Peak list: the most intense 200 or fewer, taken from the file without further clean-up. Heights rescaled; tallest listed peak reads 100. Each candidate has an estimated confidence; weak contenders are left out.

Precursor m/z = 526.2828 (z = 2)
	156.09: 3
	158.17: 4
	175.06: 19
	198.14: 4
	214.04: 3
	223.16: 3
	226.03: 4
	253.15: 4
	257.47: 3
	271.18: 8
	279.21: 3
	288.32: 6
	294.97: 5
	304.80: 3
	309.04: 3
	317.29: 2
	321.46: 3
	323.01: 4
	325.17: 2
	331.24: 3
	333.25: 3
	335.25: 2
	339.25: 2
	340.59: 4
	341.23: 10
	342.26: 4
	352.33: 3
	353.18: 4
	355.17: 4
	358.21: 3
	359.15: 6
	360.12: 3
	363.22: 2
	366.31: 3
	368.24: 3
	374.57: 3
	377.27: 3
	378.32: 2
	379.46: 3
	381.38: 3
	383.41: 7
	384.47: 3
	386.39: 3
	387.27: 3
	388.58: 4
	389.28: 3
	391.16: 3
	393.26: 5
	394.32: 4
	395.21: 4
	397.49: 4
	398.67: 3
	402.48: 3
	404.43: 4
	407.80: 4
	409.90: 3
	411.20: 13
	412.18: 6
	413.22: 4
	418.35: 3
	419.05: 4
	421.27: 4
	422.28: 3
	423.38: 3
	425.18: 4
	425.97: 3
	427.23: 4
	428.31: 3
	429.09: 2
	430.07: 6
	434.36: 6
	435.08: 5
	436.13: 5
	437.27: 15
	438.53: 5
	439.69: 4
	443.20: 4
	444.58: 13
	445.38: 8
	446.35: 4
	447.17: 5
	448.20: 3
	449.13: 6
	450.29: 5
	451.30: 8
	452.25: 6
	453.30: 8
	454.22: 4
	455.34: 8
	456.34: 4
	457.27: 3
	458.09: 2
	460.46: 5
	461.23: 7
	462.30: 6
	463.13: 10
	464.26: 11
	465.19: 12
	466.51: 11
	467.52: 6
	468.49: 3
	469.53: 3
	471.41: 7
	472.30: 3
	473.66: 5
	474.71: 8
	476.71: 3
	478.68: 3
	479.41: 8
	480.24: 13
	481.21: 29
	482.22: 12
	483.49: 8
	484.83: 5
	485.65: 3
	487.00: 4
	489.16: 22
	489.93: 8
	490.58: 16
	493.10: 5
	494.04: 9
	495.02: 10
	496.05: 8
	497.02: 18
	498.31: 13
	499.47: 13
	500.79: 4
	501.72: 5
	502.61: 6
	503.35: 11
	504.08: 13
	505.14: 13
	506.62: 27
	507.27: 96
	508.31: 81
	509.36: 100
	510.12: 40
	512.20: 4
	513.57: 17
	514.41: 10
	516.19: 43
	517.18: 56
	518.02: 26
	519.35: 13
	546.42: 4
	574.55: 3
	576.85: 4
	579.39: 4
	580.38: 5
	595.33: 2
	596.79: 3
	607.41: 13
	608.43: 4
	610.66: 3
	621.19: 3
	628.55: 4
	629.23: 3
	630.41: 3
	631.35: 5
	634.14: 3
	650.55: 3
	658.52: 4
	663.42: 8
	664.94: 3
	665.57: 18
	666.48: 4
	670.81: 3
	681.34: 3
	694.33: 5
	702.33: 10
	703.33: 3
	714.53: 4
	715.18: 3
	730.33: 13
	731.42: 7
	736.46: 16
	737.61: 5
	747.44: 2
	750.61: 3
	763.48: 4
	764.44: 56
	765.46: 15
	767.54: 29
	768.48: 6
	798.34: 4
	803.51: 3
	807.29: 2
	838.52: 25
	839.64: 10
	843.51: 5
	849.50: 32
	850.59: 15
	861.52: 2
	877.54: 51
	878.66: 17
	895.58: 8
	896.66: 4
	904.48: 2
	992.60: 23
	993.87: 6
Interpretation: [Carbamidomethyl]-RAC[Carbamidomethyl]YGVLR, probability 60%
Observed mass: 1050.551 Da
Fragment matches: y1+ +R at 175.06 | y2+ +L at 288.32 | y3+ +V at 387.27 | y5+ +YG at 607.41 | y6+ +C[Carbamidomethyl] at 767.54 | y7+ +A at 838.52 | b6+ at 764.44 | b7+ +L at 877.54 | b6-NH3+ at 747.44 | a6+ at 736.46 | p-H2O++ at 517.18 | b6+ M+1 at 765.46 | y6+ M+1 at 768.48 | y7+ M+1 at 839.64 | b7+ M+1 at 878.66

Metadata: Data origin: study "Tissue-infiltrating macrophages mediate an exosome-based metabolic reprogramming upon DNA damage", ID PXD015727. Derived from Mus musculus. Conditions of this sample: run type: fraction series; material: bone marrow-derived macrophage conditioned medium; medium: serum-free medium; time: 24 hours culture; extract: SDS-PAGE gel slices, in-gel trypsin digest. Protease used: trypsin. The peptides were measured on LTQ Orbitrap. Fragment tolerance: 0.5 m/z.